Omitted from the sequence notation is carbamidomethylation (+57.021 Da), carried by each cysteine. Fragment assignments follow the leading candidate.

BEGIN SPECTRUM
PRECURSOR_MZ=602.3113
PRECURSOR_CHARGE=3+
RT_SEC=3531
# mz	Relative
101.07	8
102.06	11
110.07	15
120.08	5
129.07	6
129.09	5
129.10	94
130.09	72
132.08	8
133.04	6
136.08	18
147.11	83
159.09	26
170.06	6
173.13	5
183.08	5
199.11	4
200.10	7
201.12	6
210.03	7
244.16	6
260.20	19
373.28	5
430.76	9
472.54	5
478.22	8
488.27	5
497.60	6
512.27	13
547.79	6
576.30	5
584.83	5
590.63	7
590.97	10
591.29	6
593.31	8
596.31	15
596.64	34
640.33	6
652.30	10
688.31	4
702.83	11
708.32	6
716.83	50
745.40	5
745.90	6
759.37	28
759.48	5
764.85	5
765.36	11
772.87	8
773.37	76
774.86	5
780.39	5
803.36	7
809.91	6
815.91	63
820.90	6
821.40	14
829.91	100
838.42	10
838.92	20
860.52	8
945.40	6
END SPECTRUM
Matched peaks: [(101.07, "imm(Q)"), (102.06, "imm(E)"), (129.10, "y1-H2O"), (130.09, "y1-NH3"), (147.11, "y1"), (159.09, "imm(W)"), (260.20, "y2"), (373.28, "y3"), (430.76, "y7++"), (596.31, "precursor-H2O+++"), (596.64, "precursor-NH3+++"), (652.30, "b10++"), (688.31, "b5"), (708.32, "b11-NH3++"), (716.83, "b11++"), (745.40, "y12++"), (745.90, "y12++ 13C"), (759.48, "y6"), (764.85, "b12-NH3++"), (773.37, "b12++"), (809.91, "y13++"), (820.90, "b13-H2O++"), (821.40, "b13-NH3++"), (829.91, "b13++"), (860.52, "y7"), (945.40, "b7")]
Call: WERESQETTRELLK - 0.99
PTMs: none; Theoretical neutral mass: 1803.9115 Da; Intensity explained: 65%; Protein's organism: Homo sapiens; Observed mass: 1803.912 Da

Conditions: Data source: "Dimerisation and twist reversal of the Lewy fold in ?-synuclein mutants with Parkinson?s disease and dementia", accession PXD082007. The sample was sourced from Homo sapiens. Experimental condition: material: brain; extract: sarkosyl-insoluble fraction; clinical group: Parkinson's disease; method: label-free LC-MS/MS, Q Exactive Plus. The proteins underwent trypsin digestion. Fragment ions were generated by HCD.